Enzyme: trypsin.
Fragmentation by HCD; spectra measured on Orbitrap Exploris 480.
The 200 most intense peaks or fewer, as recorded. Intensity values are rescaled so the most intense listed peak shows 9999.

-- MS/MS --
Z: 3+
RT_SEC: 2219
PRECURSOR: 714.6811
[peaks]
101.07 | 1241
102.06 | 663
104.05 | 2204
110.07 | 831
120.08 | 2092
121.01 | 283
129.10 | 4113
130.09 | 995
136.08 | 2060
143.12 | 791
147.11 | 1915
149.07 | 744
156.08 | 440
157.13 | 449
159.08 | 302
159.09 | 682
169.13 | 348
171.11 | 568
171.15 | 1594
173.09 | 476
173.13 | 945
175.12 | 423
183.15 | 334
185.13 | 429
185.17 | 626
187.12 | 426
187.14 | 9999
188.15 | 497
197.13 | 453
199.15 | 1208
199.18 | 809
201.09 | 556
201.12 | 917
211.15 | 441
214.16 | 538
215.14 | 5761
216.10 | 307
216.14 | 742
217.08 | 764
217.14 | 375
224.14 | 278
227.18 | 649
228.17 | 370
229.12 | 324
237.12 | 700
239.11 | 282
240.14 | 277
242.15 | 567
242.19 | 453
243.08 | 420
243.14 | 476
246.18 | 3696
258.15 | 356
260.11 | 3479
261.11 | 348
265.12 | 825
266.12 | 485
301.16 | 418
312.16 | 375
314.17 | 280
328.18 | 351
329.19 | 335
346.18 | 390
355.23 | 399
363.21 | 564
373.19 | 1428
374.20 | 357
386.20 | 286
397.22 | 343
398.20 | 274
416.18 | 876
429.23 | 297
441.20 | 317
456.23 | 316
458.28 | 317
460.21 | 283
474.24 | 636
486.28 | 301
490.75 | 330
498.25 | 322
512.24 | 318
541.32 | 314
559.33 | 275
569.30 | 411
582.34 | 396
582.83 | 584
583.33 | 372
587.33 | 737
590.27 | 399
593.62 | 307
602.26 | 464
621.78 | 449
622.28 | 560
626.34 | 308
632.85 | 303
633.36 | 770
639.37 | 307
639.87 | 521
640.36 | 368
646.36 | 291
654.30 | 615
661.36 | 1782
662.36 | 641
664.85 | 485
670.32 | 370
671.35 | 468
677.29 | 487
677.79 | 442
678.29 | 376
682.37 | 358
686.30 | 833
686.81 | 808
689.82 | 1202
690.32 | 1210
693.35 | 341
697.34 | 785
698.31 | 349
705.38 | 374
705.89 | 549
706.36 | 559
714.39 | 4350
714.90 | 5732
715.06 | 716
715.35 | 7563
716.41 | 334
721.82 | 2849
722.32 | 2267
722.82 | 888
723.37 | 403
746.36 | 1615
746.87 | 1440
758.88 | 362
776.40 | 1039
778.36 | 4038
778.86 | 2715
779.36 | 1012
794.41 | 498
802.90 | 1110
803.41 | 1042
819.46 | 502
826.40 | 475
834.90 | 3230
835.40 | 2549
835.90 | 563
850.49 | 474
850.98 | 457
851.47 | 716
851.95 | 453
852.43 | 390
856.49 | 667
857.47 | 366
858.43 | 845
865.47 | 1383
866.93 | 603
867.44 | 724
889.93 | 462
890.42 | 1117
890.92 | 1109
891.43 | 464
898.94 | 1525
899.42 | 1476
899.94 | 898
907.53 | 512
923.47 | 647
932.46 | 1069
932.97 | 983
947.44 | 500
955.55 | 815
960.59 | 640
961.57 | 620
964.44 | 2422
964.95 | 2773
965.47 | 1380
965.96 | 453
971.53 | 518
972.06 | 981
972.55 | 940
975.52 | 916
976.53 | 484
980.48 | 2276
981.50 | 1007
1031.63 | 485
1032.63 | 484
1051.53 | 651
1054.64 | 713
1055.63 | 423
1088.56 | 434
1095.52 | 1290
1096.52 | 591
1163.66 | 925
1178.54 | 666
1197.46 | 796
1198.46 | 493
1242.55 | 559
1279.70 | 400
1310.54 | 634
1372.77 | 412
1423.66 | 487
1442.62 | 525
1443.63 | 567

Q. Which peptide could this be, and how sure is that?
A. TLMQLLAEM[+15.9949]DGFDSRGDVK
Assignment confidence: very high, 99%

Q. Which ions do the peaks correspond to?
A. 147.11 [y1] | 246.18 [y2] | 661.36 [y6] | 776.40 [y7] | 923.47 [y8] | 980.48 [y9] | 490.75 [y9++] | 1095.52 [y10] | 1242.55 [y11] | 621.78 [y11++] | 686.30 [y12++] | 1442.62 [y13] | 721.82 [y13++] | 778.36 [y14++] | 834.90 [y15++] | 898.94 [y16++] | 964.44 [y17++] | 215.14 [b2] | 346.18 [b3] | 474.24 [b4] | 587.33 [b5] | 129.10 [y1-H2O] | 130.09 [y1-NH3] | 228.17 [y2-H2O] | 1178.54 [y11-CH4SO] | 654.30 [y12-CH4SO++] | 677.29 [y12-H2O++] | 689.82 [y13-CH4SO++] | 746.36 [y14-CH4SO++] | 802.90 [y15-CH4SO++] | 826.40 [y15-NH3++] | 866.93 [y16-CH4SO++] | 889.93 [y16-H2O++] | 890.42 [y16-NH3++] | 197.13 [b2-H2O] | 456.23 [b4-H2O] | 569.30 [b5-H2O] | 187.14 [a2] | 559.33 [a5] | 157.13 [internal LA-CO] | 173.09 [internal AE-CO] | 185.13 [internal LA] | 199.18 [internal LL-CO] | 201.09 [internal AE] | 214.16 [internal QL-CO] | 227.18 [internal LL] | 242.15 [internal QL] | 260.11 [internal MQ] | 314.17 [internal LAE] | 355.23 [internal QLL] | 373.19 [internal LMQ] | 486.28 [internal LMQL] | 101.07 [imm Q] | 102.06 [imm E] | 104.05 [imm M] | 120.08 [imm F] | 188.15 [a2 13C] | 216.14 [b2 13C] | 261.11 [internal MQ 13C] | 374.20 [internal LMQ 13C] | 662.36 [y6 13C] | 677.79 [y12-H2O++ 13C] | 678.29 [y12-H2O++ 13C2] | 686.81 [y12++ 13C] | 690.32 [y13-CH4SO++ 13C] | 722.32 [y13++ 13C] | 722.82 [y13++ 13C2] | 746.87 [y14-CH4SO++ 13C] | 778.86 [y14++ 13C] | 779.36 [y14++ 13C2] | 803.41 [y15-CH4SO++ 13C] | 835.40 [y15++ 13C] | 835.90 [y15++ 13C2] | 890.92 [y16-NH3++ 13C] | 891.43 [y16-NH3++ 13C2] | 1096.52 [y10 13C] | 1443.63 [y13 13C]

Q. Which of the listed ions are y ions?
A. y1, y2, y6, y7, y8, y9, y10, y11, y12, y13, y14, y15, y16 and y17.

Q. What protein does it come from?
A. Proteasome-activating nucleotidase (pan, Q6LWR0, Methanococcus maripaludis), residues 271 to 289.

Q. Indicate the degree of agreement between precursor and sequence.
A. The m/z should be 714.6784 in theory, so the error is +3.8 ppm.

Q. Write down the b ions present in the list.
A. b2, b3, b4 and b5.